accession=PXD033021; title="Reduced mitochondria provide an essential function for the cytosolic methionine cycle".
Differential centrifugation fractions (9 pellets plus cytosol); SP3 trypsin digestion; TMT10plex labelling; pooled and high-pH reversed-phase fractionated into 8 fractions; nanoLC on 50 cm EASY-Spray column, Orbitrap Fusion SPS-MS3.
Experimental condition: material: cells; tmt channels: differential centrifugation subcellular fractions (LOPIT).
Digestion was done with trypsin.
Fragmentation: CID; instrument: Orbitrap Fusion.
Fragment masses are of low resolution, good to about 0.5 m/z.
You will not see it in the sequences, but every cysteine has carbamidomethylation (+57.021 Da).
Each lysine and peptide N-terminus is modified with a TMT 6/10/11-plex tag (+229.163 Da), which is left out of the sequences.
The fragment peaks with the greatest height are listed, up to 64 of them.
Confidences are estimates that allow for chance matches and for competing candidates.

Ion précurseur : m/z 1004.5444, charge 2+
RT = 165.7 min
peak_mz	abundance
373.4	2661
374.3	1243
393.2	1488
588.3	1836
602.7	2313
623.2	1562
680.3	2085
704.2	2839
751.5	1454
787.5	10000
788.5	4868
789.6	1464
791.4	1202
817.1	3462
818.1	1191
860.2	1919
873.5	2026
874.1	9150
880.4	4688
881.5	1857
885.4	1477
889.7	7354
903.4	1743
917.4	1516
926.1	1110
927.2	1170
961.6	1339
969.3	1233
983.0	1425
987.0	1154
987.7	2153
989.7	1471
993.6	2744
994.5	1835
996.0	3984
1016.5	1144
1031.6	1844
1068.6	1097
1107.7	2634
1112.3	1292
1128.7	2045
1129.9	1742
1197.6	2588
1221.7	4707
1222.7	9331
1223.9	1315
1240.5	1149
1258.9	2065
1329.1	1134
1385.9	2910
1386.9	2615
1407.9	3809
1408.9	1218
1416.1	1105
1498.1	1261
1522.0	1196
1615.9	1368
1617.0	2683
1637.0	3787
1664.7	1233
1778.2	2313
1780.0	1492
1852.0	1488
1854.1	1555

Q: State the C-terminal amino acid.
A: Arginine [R].

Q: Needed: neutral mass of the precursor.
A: 2007.074 Da. Working: subtract the proton mass 1.00728 from the m/z, then multiply by 2.

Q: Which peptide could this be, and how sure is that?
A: YTEGAELIDSVLDVVR - secure

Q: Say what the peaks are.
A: 373.4: y3 | 393.2: b1 | 623.2: b3 | 680.3: b4 | 751.5: b5 | 787.5: y7 | 788.5: y7 13C | 880.4: b6 | 881.5: b6 13C | 993.6: b7 | 994.5: b7 13C | 996.0: p-H2O^2+ | 1128.7: y10 | 1129.9: y10 13C | 1221.7: b9 | 1385.9: y13 | 1386.9: y13 13C | 1407.9: b11 | 1408.9: b11 13C | 1615.9: y15

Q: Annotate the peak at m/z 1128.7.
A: The peak at m/z 1128.7 is y10: the last 10 residues (LIDSVLDVVR), charge 1+.

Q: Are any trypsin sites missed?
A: No site was missed.